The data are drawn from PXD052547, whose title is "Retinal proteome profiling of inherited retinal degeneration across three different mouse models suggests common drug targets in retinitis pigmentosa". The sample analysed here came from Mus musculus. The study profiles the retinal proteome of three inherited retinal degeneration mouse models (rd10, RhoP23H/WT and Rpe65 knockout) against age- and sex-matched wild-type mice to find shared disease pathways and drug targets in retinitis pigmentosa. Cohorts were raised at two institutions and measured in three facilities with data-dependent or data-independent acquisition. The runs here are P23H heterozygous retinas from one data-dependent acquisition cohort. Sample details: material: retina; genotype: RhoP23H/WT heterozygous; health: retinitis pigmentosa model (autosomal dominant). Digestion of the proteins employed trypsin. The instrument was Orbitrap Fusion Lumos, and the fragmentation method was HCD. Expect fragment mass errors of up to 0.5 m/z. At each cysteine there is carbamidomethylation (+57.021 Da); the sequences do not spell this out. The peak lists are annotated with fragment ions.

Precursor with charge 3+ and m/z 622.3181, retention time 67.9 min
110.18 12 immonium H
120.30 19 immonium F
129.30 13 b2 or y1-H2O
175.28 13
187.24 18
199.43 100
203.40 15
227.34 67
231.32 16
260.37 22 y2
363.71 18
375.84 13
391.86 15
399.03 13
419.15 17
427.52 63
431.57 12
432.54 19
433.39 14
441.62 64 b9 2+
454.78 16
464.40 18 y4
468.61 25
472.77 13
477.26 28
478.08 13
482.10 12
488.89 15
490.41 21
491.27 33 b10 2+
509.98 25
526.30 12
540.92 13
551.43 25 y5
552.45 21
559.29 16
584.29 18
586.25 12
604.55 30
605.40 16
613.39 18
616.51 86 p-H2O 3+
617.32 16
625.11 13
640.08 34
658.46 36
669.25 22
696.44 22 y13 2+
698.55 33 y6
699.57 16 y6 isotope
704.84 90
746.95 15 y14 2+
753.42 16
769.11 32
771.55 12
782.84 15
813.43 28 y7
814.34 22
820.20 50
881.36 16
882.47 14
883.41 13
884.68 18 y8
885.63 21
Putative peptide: GAMLTHGN(deam)VVADFSGFLK (45%); else GAMLTHGNVVADFSGFLK selected as M+1 (30%)
The 1 Da shift has two readings: isotope or deamidation.
Measured neutral mass: 1863.932 Da